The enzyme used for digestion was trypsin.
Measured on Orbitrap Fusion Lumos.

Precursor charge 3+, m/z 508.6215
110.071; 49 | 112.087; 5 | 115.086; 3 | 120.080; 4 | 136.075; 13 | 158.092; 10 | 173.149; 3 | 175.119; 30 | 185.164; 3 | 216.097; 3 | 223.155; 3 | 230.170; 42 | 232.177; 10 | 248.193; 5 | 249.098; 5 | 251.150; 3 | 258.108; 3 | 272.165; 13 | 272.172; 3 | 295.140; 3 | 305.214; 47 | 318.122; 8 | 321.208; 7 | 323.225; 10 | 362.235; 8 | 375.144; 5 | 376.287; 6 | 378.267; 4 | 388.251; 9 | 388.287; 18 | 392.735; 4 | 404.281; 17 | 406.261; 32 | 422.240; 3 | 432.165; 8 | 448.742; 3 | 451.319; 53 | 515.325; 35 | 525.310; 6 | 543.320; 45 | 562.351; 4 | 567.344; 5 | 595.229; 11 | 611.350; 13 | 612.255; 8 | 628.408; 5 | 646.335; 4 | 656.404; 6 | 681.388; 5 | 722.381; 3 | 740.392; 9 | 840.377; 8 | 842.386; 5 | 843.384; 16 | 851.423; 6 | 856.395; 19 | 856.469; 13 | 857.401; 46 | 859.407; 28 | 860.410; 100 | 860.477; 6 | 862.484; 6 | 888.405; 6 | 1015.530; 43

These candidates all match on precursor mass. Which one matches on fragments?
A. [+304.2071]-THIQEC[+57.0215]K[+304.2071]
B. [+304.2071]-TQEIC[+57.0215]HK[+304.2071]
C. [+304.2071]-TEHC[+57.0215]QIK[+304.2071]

It is A, [+304.2071]-THIQEC[+57.0215]K[+304.2071]. Compare the matched b and y ions: 8 for A, 2 for B and 2 for C.

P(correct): 99%
Marked peaks:
| m/z | ion |
|---|---|
| 110.07 | immonium H |
| 272.17 | b2++ |
| 305.21 | intact tag |
| 378.27 | a1 |
| 392.74 | b4++ |
| 406.26 | b1 |
| 448.74 | b5-NH3++ |
| 451.32 | y1 |
| 515.33 | a2 |
| 525.31 | b2-H2O |
| 543.32 | b2 |
| 611.35 | y2 |
| 628.41 | a3 |
| 656.40 | b3 |
| 722.38 | y3-H2O |
| 740.39 | y3 |
| 851.42 | y4-NH3 |